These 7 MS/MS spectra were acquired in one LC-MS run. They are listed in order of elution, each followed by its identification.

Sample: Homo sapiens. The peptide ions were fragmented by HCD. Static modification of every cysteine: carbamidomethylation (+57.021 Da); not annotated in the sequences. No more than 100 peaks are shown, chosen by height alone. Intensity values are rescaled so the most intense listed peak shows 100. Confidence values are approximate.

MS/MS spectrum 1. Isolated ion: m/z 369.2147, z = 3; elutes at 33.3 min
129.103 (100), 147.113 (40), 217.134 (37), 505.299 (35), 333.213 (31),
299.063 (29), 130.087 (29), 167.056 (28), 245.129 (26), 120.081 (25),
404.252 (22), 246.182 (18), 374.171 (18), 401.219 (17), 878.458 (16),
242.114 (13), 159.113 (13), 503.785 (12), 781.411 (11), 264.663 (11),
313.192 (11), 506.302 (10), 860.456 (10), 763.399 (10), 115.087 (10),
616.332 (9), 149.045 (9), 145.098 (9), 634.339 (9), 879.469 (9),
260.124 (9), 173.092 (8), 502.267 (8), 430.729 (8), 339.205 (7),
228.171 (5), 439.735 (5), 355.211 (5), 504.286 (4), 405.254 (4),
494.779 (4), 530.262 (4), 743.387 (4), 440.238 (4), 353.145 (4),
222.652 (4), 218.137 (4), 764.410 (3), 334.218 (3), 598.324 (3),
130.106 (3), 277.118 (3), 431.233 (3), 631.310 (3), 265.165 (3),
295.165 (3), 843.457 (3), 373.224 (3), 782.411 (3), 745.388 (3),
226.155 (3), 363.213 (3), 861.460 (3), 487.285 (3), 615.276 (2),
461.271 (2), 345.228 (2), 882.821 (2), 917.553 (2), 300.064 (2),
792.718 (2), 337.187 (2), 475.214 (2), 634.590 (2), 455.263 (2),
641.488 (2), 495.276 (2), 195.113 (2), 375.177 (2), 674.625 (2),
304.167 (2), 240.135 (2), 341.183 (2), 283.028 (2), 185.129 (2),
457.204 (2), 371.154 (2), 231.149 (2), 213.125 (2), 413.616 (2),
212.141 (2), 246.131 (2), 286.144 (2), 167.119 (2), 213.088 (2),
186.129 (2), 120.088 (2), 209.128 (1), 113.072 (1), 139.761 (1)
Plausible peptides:
1. VKPFETASVK [almost certain]
Ion assignments:
120.081 imm(F)
129.103 y1-H2O
130.087 y1-NH3
130.106 y1-H2O isotope
147.113 y1
228.171 b2
242.114 internal-TAS-H2O
246.182 y2
260.124 internal-TAS
333.213 y3
334.218 y3 isotope
363.213 p-H2O^3
373.224 internal-KPF
374.171 internal-PFE
375.177 internal-PFE isotope
404.252 y4
405.254 y4 isotope
430.729 b8^2
431.233 b8^2 isotope
439.735 y8^2
440.238 y8^2 isotope
455.263 b4-NH3
487.285 y5-H2O
494.779 y9-H2O^2
495.276 y9-H2O^2 isotope
502.267 internal-KPFE
503.785 y9^2
504.286 y9^2 isotope
505.299 y5
506.302 y5 isotope
616.332 y6-H2O
634.339 y6
763.399 y7-H2O
781.411 y7
782.411 y7 isotope
860.456 b8
861.460 b8 isotope
878.458 y8
879.469 y8 isotope

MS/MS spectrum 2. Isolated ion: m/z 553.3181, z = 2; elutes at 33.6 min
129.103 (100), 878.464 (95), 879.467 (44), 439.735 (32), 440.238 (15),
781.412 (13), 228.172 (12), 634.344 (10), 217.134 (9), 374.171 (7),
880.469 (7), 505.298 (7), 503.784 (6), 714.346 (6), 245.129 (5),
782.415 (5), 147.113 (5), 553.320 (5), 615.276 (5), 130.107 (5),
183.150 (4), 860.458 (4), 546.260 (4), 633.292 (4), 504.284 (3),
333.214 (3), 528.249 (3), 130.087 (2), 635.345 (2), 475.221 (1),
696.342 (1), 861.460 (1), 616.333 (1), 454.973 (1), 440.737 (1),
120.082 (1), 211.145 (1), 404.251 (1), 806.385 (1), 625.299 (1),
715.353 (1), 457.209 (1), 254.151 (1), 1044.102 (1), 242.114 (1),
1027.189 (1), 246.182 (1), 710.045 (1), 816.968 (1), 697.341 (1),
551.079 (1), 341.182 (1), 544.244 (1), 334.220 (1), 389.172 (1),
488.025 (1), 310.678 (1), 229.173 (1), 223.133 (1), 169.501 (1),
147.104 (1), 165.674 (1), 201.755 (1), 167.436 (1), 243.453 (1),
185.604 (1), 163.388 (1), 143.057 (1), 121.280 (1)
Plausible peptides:
1. VKPFETASVK [almost certain]
Ion assignments:
120.082 imm(F)
129.103 y1-H2O
130.087 y1-NH3
130.107 y1-H2O isotope
147.113 y1
211.145 b2-NH3
217.134 internal-PF-CO
228.172 b2
229.173 b2 isotope
245.129 internal-PF
246.182 y2
333.214 y3
334.220 y3 isotope
374.171 internal-PFE
404.251 y4
439.735 y8^2
440.238 y8^2 isotope
440.737 y8^2 2nd isotope
475.221 internal-PFET
503.784 y9^2
504.284 y9^2 isotope
505.298 y5
546.260 internal-PFETA
553.320 p^2
616.333 y6-H2O
633.292 internal-PFETAS
634.344 y6
635.345 y6 isotope
781.412 y7
782.415 y7 isotope
860.458 b8
861.460 b8 isotope
878.464 y8
879.467 y8 isotope
880.469 y8 2nd isotope

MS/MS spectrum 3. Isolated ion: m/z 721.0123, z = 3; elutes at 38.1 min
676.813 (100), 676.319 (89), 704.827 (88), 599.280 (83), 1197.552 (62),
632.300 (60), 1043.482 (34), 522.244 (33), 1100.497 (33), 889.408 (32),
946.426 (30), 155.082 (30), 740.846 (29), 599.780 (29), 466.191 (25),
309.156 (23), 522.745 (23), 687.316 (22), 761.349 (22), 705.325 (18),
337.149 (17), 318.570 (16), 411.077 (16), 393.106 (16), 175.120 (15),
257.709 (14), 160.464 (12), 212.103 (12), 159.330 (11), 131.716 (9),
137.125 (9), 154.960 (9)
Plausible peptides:
1. EEGPAVVAGPGPGPGGAEGAAEER [highly likely]
Ion assignments:
155.082 internal-GP
175.120 y1
212.103 internal-GPG
309.156 internal-GPGP
466.191 b5-H2O
522.244 y11^2
522.745 y11^2 isotope
599.280 y13^2
599.780 y13^2 isotope
632.300 y6
676.319 y15^2
704.827 y16^2
705.325 y16^2 isotope
761.349 y7
889.408 y9
946.426 y10
1043.482 y11
1100.497 y12
1197.552 y13

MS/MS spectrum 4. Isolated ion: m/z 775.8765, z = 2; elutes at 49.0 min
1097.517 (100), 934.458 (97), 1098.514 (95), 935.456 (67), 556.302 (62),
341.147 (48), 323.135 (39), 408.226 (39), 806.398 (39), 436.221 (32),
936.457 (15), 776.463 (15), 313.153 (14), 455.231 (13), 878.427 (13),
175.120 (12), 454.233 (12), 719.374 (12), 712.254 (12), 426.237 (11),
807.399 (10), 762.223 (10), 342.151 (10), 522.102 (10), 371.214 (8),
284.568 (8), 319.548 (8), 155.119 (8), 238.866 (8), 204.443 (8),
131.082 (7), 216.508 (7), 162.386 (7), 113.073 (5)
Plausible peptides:
1. (-17.03)-QAASIYGASYPFHR [almost certain]
Ion assignments:
175.120 y1
313.153 a4
323.135 b4-H2O
341.147 b4
342.151 b4 isotope
426.237 a5
436.221 b5-H2O
454.233 b5
556.302 y4
806.398 y6
807.399 y6 isotope
934.458 y8
935.456 y8 isotope
936.457 y8 2nd isotope
1097.517 y9
1098.514 y9 isotope

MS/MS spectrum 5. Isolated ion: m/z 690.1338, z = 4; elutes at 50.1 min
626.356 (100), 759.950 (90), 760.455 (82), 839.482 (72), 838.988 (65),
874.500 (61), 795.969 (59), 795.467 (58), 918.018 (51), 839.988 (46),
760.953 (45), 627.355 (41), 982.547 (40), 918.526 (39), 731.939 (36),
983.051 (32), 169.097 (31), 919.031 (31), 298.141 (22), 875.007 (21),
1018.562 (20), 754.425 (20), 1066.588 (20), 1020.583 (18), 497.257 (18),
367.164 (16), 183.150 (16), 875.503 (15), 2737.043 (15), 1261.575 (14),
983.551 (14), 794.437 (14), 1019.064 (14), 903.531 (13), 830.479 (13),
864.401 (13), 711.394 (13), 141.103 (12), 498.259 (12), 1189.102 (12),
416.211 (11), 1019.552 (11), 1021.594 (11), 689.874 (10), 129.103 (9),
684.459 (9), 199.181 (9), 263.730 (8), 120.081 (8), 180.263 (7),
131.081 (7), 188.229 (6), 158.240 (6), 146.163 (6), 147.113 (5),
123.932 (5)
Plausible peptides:
1. KEASPLPAESASAGATLRPLLLSGHGAR [highly likely]
Ion assignments:
141.103 internal-PA-CO
169.097 internal-PA
298.141 internal-PAE
416.211 b4
497.257 y5
498.259 y5 isotope
626.356 b6
627.355 b6 isotope
711.394 y22^3
754.425 b23^3
759.950 y15^2
760.455 y15^2 isotope
760.953 y15^2 2nd isotope
794.437 b8
795.467 y16^2
795.969 y16^2 isotope
830.479 y17-NH3^2
838.988 y17^2
874.500 y18^2
875.007 y18^2 isotope
875.503 y18^2 2nd isotope
918.018 y19^2
918.526 y19^2 isotope
919.031 y19^2 2nd isotope
982.547 y20^2
983.051 y20^2 isotope
983.551 y20^2 2nd isotope
1020.583 y10
1021.594 y10 isotope
1066.588 y22^2

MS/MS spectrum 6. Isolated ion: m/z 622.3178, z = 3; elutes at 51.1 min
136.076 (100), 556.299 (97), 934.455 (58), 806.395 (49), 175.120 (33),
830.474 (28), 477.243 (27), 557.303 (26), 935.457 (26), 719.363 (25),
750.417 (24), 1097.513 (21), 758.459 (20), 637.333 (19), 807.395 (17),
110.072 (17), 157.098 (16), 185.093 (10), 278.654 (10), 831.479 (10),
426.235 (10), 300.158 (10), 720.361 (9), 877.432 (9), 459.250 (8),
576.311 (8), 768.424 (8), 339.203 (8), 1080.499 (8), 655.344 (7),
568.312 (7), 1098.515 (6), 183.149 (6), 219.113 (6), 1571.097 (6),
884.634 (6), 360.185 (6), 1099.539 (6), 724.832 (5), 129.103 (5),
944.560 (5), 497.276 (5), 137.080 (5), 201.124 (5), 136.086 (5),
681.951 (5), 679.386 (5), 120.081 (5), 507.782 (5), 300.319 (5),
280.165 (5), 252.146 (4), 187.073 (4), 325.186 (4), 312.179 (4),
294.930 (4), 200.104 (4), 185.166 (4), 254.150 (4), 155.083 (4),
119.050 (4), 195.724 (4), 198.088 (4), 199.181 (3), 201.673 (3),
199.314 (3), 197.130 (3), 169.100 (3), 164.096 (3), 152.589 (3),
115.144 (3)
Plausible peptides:
1. SPLQAASIYGASYPFHR [almost certain]
Ion assignments:
110.072 imm(H)
120.081 imm(F)
136.076 imm(Y)
137.080 imm(Y) isotope
157.098 a2
175.120 y1
185.093 b2
200.104 internal-QA
201.124 internal-SI
278.654 y4^2
280.165 b3-H2O
312.179 y2
339.203 internal-PLQ
360.185 y5^2
426.235 b4
459.250 y3
497.276 b5
556.299 y4
557.303 y4 isotope
568.312 b6
637.333 b7-H2O
655.344 b7
719.363 y5
720.361 y5 isotope
750.417 b8-H2O
768.424 b8
806.395 y6
807.395 y6 isotope
877.432 y7
934.455 y8
935.457 y8 isotope
1080.499 y9-NH3
1097.513 y9
1098.515 y9 isotope

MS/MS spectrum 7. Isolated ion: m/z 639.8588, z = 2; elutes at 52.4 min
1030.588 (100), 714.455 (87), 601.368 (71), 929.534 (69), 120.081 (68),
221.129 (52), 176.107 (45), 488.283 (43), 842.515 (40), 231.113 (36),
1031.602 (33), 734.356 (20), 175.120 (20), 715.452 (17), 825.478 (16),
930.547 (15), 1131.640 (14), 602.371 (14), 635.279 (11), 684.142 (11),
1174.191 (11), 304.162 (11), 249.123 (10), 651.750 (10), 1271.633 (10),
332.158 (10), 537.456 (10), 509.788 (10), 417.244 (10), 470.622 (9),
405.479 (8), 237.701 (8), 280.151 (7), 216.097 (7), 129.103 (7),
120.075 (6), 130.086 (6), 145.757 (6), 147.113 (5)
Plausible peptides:
1. FTTSQLLALER [almost certain]
Ion assignments:
120.081 imm(F)
175.120 y1
216.097 internal-SQ
221.129 a2
231.113 b2-H2O
249.123 b2
304.162 y2
332.158 b3-H2O
417.244 y3
488.283 y4
601.368 y5
602.371 y5 isotope
714.455 y6
715.452 y6 isotope
825.478 y7-NH3
842.515 y7
929.534 y8
1030.588 y9
1131.640 y10